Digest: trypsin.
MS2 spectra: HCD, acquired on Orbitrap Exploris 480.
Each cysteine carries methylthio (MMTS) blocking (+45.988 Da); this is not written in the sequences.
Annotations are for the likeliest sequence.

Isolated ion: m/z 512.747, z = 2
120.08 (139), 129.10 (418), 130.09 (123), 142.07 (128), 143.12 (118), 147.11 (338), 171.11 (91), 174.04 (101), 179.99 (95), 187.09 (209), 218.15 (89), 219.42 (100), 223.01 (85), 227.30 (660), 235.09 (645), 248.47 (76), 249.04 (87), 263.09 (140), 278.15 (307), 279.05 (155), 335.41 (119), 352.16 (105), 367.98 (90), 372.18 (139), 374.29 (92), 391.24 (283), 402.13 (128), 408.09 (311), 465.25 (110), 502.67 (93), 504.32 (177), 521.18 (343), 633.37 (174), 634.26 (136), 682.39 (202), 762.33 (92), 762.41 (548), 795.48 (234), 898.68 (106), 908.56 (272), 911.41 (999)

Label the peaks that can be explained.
{"y1 +K": 147.11, "y2 +M": 278.15, "y3 +L": 391.24, "y4 +I": 504.32, "y5 +E": 633.37, "y6 +E": 762.41, "y7 +C": 911.41, "b2 +IC": 263.09, "b4 +EE": 521.18, "b5 +I": 634.26, "y1-H2O": 129.10, "y1-NH3": 130.09, "a2": 235.09, "internal CE": 279.05, "internal EEI": 372.18, "internal CEE": 408.09}

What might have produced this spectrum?
ICEEILMK [99%]

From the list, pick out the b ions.
b2, b4 and b5.

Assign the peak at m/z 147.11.
Assignment for m/z 147.11: y1, i.e. the last residue (K), charge 1+.

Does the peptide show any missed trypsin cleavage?
Missed sites: 0.